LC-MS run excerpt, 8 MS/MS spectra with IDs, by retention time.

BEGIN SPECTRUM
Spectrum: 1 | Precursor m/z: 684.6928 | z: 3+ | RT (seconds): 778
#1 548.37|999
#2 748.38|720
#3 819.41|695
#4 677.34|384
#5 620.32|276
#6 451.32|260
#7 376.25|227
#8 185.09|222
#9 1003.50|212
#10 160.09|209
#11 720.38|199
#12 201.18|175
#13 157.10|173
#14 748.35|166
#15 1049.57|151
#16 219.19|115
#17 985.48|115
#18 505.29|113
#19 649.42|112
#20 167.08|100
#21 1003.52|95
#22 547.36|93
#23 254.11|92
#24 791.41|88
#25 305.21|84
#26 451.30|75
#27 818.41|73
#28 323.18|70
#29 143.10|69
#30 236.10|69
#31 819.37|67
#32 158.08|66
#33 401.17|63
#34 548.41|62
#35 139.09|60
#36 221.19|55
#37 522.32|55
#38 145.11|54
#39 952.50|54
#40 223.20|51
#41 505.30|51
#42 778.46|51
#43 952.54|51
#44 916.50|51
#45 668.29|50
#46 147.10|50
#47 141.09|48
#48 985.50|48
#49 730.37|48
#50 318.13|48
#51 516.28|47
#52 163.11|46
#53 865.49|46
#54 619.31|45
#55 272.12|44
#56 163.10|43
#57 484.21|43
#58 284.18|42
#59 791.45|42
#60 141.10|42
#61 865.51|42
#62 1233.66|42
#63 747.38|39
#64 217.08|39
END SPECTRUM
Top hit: (itraq8)-AEDGAAPSPSSETPK(itraq8) (almost certain, 99%)
Monoisotopic mass: 2051.0632 Da | Bonds covered: 12 of 14 | From protein: Myristoylated alanine-rich C-kinase substrate (Marcks, P26645)
Annotation: 451.32 is y1 | 548.37 is y2 | 649.42 is y3 | 778.46 is y4 | 865.49 is y5 | 1049.57 is y7 | 1233.66 is y9 | 376.25 is b1 | 505.29 is b2 | 620.32 is b3 | 677.34 is b4 | 748.38 is b5 | 819.41 is b6 | 1003.50 is b8 | 516.28 is y7-H2O²⁺ | 730.37 is b5-H2O | 985.50 is b8-H2O | 720.38 is a5 | 791.41 is a6 | 157.10 is internal PS-CO | 167.08 is internal PS-H2O | 185.09 is internal PS | 217.08 is internal SE | 254.11 is internal SPS-H2O | 272.12 is internal SPS | 318.13 is internal SET | 401.17 is internal PSSE

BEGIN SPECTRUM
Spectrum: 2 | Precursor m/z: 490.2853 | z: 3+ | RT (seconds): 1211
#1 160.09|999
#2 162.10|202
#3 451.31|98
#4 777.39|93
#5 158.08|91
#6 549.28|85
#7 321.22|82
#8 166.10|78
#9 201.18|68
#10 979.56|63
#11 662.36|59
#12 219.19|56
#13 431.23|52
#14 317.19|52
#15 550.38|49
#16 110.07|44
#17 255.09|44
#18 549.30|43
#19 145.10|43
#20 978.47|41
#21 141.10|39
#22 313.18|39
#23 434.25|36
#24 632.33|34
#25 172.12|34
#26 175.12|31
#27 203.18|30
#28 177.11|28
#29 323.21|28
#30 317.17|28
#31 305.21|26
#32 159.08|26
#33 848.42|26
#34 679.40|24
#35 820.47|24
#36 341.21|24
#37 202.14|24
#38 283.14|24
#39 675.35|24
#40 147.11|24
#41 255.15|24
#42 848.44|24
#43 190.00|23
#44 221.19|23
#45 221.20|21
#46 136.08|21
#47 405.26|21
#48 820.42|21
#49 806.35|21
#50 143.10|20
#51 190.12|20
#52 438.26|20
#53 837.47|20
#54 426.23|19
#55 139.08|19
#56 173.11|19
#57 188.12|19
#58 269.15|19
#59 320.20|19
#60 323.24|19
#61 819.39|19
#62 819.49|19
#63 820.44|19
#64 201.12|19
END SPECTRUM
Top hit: (itraq8)-EDIDAAVK(itraq8) (highly likely, 90%)
Monoisotopic mass: 1467.8394 Da | Bonds covered: 7 of 7 | From protein: Bifunctional glutamate/proline--tRNA ligase (Eprs1, Q8CGC7)
Annotation: 451.31 is y1 | 550.38 is y2 | 434.25 is b1 | 549.28 is b2 | 662.36 is b3 | 777.39 is b4 | 848.42 is b5 | 305.21 is cleaved tag

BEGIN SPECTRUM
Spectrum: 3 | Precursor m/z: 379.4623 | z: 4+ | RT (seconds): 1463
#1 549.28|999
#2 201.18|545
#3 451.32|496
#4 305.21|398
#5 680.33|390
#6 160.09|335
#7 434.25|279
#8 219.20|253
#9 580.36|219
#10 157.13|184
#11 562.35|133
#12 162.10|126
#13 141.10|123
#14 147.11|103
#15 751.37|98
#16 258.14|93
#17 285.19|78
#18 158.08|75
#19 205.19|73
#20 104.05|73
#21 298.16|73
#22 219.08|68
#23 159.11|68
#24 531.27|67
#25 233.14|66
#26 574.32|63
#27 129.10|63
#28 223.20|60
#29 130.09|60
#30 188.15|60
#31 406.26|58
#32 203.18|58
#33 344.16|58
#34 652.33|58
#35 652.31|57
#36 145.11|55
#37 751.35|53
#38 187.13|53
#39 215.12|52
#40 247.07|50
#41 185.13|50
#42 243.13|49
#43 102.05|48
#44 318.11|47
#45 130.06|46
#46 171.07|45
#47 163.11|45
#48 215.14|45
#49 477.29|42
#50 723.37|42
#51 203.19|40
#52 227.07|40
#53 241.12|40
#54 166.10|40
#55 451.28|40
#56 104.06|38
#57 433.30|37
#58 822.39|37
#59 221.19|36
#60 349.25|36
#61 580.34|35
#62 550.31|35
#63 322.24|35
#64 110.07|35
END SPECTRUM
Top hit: (itraq8)-EDMAALEK(itraq8) (almost certain, 99%)
Monoisotopic mass: 1513.8272 Da | Bonds covered: 7 of 7
Annotation: 451.32 is y1 | 580.36 is y2 | 434.25 is b1 | 549.28 is b2 | 680.33 is b3 | 751.37 is b4 | 822.39 is b5 | 562.35 is y2-H2O | 531.27 is b2-H2O | 406.26 is a1 | 652.33 is a3 | 723.37 is a4 | 185.13 is internal AL | 215.14 is internal LE-CO | 243.13 is internal LE | 318.11 is internal DMA | 102.05 is immonium E

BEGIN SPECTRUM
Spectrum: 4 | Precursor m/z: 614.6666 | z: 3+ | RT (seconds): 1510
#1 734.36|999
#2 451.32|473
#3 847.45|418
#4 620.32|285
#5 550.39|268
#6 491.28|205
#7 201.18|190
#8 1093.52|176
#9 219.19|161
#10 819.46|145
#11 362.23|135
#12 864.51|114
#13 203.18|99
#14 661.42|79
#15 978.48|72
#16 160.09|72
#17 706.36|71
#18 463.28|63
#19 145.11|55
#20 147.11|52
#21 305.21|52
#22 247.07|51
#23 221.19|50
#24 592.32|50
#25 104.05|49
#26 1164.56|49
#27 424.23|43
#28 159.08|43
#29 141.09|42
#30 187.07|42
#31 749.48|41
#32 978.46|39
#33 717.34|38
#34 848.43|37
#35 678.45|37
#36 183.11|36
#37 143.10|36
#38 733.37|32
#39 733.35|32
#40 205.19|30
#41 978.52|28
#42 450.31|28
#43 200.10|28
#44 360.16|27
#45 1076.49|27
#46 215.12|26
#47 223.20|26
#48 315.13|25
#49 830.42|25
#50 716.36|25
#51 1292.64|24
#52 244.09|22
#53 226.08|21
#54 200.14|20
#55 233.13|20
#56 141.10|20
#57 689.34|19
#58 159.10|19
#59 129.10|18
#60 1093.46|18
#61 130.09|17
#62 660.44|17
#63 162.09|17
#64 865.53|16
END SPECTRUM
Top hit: (itraq8)-GEENLMDAQVK(itraq8) (almost certain, 99%)
Monoisotopic mass: 1840.9814 Da | Bonds covered: 10 of 10
Annotation: 451.32 is y1 | 550.39 is y2 | 678.45 is y3 | 749.48 is y4 | 864.51 is y5 | 362.23 is b1 | 491.28 is b2 | 620.32 is b3 | 734.36 is b4 | 847.45 is b5 | 978.48 is b6 | 1093.52 is b7 | 1164.56 is b8 | 660.44 is y3-H2O | 661.42 is y3-NH3 | 978.52 is y6-NH3 | 716.36 is b4-H2O | 717.34 is b4-NH3 | 830.42 is b5-NH3 | 1076.49 is b7-NH3 | 463.28 is a2 | 592.32 is a3 | 706.36 is a4 | 819.46 is a5 | 159.08 is internal DA-CO | 187.07 is internal DA | 200.10 is internal AQ | 226.08 is internal EN-H2O | 244.09 is internal EN | 247.07 is internal MD | 315.13 is internal DAQ | 360.16 is internal LMD | 104.05 is immonium M | 305.21 is cleaved tag

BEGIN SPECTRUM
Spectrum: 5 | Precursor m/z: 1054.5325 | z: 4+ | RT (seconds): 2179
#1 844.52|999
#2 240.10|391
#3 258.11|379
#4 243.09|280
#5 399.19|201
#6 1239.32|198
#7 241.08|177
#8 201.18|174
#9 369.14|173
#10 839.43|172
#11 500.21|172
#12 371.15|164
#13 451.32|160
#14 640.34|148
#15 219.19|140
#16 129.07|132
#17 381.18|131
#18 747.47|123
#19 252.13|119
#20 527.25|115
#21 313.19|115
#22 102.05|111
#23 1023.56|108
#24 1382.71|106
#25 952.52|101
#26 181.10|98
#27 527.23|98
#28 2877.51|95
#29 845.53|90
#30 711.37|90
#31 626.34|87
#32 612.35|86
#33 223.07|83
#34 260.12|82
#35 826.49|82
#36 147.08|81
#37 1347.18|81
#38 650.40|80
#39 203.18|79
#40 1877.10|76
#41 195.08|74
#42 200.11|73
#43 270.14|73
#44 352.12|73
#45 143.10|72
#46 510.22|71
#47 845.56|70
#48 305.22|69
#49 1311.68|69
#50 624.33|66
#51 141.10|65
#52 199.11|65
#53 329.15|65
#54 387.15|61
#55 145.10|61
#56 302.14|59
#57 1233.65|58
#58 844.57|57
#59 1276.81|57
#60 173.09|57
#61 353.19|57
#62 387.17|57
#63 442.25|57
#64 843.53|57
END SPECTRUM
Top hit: (ac)-AEQEPTAEQLAQIAAENEEDEHSVNYK(itraq8)PPAQK(itraq8) (highly likely, 90%)
Monoisotopic mass: 4214.0865 Da | Bonds covered: 13 of 31 | From protein: Rho GDP-dissociation inhibitor 1 (Arhgdia, Q99PT1)
Annotation: 451.32 is y1 | 650.40 is y3 | 747.47 is y4 | 844.52 is y5 | 1276.81 is y6 | 1877.10 is y11 | 1311.68 is y17²⁺ | 1347.18 is y18²⁺ | 1382.71 is y19²⁺ | 2877.51 is y20 | 1239.32 is y28³⁺ | 243.09 is b2 | 371.15 is b3 | 500.21 is b4 | 252.13 is internal PTA-H2O | 270.14 is internal PTA | 302.14 is internal TAE | 313.19 is internal QLA | 329.15 is internal AEQ | 369.14 is internal EQE-H2O | 387.15 is internal EQE | 399.19 is internal EPTA

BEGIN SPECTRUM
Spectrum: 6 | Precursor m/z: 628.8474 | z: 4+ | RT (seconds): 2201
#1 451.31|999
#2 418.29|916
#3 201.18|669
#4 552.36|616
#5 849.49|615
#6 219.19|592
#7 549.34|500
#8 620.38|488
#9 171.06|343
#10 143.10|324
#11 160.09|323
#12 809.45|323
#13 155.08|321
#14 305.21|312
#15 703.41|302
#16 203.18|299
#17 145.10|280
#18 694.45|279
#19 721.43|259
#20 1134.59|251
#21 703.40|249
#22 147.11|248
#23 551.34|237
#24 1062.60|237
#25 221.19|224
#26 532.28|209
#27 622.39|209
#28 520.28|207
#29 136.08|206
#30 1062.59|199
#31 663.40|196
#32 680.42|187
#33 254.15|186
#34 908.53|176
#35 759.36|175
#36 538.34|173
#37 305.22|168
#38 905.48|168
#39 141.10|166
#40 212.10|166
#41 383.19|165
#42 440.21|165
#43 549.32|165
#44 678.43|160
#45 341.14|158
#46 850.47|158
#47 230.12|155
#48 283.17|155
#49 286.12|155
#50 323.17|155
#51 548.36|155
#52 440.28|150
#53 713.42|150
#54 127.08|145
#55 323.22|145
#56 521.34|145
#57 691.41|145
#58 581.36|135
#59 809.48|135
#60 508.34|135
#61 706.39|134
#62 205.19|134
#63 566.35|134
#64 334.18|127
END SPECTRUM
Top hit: (itraq8)-LMATQMTAAGLGPGVEQTK(itraq8) (almost certain, 99%)
Monoisotopic mass: 2511.3650 Da | Bonds covered: 11 of 18 | From protein: Symplekin (Sympk, Q80X82)
Annotation: 451.31 is y1 | 552.36 is y2 | 680.42 is y3 | 809.45 is y4 | 908.53 is y5 | 1062.60 is y7 | 418.29 is b1 | 549.34 is b2 | 620.38 is b3 | 721.43 is b4 | 849.49 is b5 | 663.40 is y3-NH3 | 703.41 is b4-H2O | 1134.59 is b8-H2O | 521.34 is a2 | 212.10 is internal GPG | 254.15 is internal PGV | 383.19 is internal PGVE

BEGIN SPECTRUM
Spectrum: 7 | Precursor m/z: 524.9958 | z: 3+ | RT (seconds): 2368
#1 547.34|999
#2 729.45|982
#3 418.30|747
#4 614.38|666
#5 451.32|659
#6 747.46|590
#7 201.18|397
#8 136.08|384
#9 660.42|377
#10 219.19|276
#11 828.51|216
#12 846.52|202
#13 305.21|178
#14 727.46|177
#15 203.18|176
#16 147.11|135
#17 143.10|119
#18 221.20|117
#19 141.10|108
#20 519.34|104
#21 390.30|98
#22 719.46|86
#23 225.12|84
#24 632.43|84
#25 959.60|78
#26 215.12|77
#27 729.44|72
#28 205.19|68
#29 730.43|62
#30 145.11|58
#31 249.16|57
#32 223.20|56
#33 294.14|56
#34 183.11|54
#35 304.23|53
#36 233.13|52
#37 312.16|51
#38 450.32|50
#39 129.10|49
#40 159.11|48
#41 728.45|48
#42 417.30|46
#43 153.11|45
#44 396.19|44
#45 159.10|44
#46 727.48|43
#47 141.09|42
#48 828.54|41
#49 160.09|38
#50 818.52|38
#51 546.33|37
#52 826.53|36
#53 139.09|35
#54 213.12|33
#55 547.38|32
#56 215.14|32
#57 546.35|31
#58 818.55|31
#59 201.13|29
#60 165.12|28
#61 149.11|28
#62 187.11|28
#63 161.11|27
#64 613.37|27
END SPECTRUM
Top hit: (itraq8)-LELSVLYK(itraq8) (almost certain, 99%)
Monoisotopic mass: 1571.9748 Da | Bonds covered: 7 of 7 | From protein: Ubiquitin thioesterase OTUB1 (Otub1, Q7TQI3)
Annotation: 451.32 is y1 | 614.38 is y2 | 727.46 is y3 | 826.53 is y4 | 418.30 is b1 | 547.34 is b2 | 660.42 is b3 | 747.46 is b4 | 846.52 is b5 | 959.60 is b6 | 729.45 is b4-H2O | 828.51 is b5-H2O | 390.30 is a1 | 519.34 is a2 | 632.43 is a3 | 719.46 is a4 | 159.11 is internal SV-CO | 187.11 is internal SV | 136.08 is immonium Y | 305.21 is cleaved tag

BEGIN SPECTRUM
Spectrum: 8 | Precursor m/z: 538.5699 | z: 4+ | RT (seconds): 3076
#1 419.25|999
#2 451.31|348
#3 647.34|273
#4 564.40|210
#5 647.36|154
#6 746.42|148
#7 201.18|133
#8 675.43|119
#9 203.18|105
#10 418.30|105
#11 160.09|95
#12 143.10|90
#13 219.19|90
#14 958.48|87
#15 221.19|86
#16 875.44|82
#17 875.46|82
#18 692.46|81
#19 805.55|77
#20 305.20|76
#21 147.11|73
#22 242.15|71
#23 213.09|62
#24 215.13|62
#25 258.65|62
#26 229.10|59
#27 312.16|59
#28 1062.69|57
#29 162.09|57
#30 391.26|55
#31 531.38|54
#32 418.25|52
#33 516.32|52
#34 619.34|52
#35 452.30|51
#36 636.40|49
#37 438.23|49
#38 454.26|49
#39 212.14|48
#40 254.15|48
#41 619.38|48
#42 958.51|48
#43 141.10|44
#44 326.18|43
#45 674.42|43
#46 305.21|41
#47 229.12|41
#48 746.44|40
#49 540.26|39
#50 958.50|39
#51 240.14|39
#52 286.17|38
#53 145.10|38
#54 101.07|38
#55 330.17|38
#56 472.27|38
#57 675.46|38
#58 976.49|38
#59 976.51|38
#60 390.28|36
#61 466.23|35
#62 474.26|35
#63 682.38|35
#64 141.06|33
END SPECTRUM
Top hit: (itraq8)-NPMVETLGTVLQLK(itraq8) (almost certain, 99%)
Monoisotopic mass: 2150.2594 Da | Bonds covered: 11 of 13 | From protein: Tyrosine-protein phosphatase non-receptor type 11 (Ptpn11, P35235)
Annotation: 451.31 is y1 | 564.40 is y2 | 692.46 is y3 | 805.55 is y4 | 1062.69 is y7 | 419.25 is b1 | 516.32 is b2 | 647.34 is b3 | 746.42 is b4 | 875.46 is b5 | 976.51 is b6 | 675.43 is y3-NH3 | 958.50 is b6-H2O | 391.26 is a1 | 619.34 is a3 | 229.12 is internal VE | 242.15 is internal LQ | 101.07 is immonium Q | 305.21 is cleaved tag

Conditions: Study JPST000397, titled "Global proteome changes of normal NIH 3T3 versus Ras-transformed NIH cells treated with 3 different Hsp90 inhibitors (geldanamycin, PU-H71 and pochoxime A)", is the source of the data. The sample was sourced from Mus musculus. Cell pellets after 24 h inhibitor or DMSO treatment; tryptic digestion, iTRAQ 8-plex labelling, peptide fractionation, LC-MS/MS on TripleTOF 5600, quantification with ProteinPilot. Enzymatic digestion was performed using trypsin. The data come from TripleTOF 5600.